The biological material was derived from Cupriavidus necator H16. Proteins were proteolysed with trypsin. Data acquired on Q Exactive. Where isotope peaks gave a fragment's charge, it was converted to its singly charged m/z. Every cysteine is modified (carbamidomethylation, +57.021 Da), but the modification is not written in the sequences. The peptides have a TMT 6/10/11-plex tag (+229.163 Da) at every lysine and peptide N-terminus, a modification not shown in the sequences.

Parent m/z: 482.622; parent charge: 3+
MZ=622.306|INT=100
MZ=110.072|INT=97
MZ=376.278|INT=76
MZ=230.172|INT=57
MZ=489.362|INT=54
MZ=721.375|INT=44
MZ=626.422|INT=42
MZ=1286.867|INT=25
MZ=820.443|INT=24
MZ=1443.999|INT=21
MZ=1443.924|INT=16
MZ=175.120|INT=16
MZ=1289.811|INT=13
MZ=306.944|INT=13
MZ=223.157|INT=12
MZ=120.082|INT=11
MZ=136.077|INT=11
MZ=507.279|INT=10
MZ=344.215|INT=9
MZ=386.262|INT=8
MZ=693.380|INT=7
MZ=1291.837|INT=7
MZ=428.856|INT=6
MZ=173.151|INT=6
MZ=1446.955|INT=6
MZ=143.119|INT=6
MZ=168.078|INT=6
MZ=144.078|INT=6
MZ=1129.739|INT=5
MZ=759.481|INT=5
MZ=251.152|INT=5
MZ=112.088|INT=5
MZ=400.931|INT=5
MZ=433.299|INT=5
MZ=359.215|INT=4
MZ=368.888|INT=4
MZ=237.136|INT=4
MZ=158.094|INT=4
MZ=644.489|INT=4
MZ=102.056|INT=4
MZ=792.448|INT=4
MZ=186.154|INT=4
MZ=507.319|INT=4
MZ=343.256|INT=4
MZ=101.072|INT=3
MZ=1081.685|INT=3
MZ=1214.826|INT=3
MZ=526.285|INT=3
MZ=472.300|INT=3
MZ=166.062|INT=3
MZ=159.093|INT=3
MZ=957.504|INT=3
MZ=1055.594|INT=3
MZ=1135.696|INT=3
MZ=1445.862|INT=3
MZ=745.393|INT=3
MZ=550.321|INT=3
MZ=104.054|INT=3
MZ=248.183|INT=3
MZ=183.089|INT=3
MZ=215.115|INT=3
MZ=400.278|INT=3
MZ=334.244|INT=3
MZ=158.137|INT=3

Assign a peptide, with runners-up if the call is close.
NYDVVHIK, probability 0.99

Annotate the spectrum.
m/z 376.278: y1 +K
m/z 489.362: y2 +I
m/z 626.422: y3 +H
m/z 344.215: b1 +N
m/z 507.279: b2 +Y
m/z 622.306: b3 +D
m/z 721.375: b4 +V
m/z 820.443: b5 +V
m/z 957.504: b6 +H
m/z 693.380: a4
m/z 792.448: a5
m/z 1445.862: p
m/z 223.157: internal HI-CO
m/z 237.136: internal VH
m/z 251.152: internal HI
m/z 110.072: imm. H
m/z 136.077: imm. Y
m/z 230.172: whole tag